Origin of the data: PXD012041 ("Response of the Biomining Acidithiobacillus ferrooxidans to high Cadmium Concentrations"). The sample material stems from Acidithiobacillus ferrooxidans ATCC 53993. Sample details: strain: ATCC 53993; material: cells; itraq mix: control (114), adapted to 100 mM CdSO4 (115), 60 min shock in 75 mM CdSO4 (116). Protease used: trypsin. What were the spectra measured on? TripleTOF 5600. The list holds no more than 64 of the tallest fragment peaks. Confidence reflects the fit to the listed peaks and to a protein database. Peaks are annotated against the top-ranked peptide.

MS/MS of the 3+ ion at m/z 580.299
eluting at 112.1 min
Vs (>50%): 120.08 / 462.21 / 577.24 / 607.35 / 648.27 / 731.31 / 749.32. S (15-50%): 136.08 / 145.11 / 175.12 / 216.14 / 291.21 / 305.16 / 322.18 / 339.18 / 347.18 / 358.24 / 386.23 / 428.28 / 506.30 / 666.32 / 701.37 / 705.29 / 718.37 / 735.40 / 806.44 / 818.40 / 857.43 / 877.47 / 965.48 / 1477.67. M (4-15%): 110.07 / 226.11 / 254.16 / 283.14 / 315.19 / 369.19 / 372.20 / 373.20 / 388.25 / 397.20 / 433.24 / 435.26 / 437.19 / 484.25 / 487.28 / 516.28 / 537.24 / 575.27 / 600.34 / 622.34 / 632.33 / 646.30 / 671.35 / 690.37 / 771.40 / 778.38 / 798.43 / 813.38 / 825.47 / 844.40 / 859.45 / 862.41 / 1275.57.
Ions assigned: 175.12 y1 +R, 322.18 y2 +F, 506.30 y4 +AI, 607.35 y5 +T, 735.40 y6 +Q, 806.44 y7 +A, 877.47 y8 +A, 216.14 b1 +(itraq4)-A, 347.18 b2 +M, 462.21 b3 +D, 577.24 b4 +D, 648.27 b5 +A, 749.32 b6 +T, 862.41 b7 +L, 305.16 y2-NH3, 718.37 y6-NH3, 487.28 y9-NH3^2, 731.31 b6-H2O, 844.40 b7-H2O, 120.08 immonium F, 145.11 tag ion
Ranking:
  (itraq4)-AMDDATLAAQTAIFR (prob. 99%)
Modifications: an iTRAQ 4-plex tag on the N-terminus
Molecular formula: C72[13C]3H123N20[15N]O24S
Monoisotopic mass: 1737.8842 Da
Matched intensity: 58%
Protein's organism: Acidithiobacillus ferrooxidans
Observed mass: 1737.875 Da